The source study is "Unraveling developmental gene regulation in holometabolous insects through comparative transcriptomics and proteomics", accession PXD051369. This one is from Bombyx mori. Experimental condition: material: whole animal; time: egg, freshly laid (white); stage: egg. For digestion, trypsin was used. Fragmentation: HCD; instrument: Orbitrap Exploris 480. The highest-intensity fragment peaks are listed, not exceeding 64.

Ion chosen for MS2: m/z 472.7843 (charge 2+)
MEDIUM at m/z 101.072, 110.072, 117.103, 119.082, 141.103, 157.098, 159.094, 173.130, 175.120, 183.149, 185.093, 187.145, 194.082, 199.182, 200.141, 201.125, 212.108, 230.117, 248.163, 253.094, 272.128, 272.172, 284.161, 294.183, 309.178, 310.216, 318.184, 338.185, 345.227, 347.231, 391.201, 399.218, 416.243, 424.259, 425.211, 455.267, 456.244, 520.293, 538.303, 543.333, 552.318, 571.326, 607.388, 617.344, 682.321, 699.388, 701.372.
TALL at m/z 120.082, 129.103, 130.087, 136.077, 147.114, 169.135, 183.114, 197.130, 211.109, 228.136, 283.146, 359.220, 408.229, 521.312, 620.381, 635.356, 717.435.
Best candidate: LNPVINFK (99%)
Theoretical neutral mass: 943.5491 Da
Share of listed intensity explained: 45%
Bonds covered: 7 of 7
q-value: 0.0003
Measured neutral mass: 943.554 Da
Stretches of unproven order: none
Fragment ions:
m/z 120.082: imm(F)
m/z 129.103: y1-H2O
m/z 130.087: y1-NH3
m/z 147.114: y1
m/z 200.141: a2
m/z 211.109: b2-NH3
m/z 228.136: b2
m/z 294.183: y2
m/z 310.216: internal PVI
m/z 359.220: y6²⁺
m/z 391.201: y3-NH3
m/z 408.229: y3
m/z 416.243: y7²⁺
m/z 424.259: b4
m/z 521.312: y4
m/z 571.326: internal PVINF
m/z 620.381: y5
m/z 717.435: y6